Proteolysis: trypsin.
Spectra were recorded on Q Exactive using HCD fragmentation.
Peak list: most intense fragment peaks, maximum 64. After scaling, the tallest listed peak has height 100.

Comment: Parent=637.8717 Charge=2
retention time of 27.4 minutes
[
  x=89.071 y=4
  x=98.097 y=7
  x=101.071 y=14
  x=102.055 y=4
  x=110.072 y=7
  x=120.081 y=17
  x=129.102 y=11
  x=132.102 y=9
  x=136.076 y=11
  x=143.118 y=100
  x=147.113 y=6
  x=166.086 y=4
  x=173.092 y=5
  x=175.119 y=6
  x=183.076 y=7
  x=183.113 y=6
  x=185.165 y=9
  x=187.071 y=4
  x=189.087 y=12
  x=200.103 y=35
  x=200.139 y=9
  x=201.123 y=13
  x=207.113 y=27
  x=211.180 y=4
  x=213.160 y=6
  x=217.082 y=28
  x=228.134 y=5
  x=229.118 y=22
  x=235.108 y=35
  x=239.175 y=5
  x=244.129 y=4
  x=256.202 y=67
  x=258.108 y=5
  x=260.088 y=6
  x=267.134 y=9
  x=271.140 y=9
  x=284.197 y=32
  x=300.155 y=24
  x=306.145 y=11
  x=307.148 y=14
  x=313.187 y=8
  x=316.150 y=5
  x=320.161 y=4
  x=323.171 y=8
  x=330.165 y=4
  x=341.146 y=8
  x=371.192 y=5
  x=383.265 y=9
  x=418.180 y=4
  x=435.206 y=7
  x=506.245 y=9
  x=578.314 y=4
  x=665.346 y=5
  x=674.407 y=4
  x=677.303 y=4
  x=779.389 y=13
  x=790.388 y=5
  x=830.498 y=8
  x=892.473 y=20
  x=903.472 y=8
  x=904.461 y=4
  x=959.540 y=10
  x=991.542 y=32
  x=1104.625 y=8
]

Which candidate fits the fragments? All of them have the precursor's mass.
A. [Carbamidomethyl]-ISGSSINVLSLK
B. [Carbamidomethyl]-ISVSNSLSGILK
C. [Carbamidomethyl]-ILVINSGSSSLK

C fits best. b and y ions with a match: 2 for A, 2 for B and 9 for C.

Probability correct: 85%
Fragment annotation: 147.11 -> y1 | 578.31 -> y6 | 665.35 -> y7 | 779.39 -> y8 | 892.47 -> y9 | 991.54 -> y10 | 1104.63 -> y11 | 284.20 -> b2 | 383.27 -> b3 | 129.10 -> y1-H2O | 143.12 -> a1 | 256.20 -> a2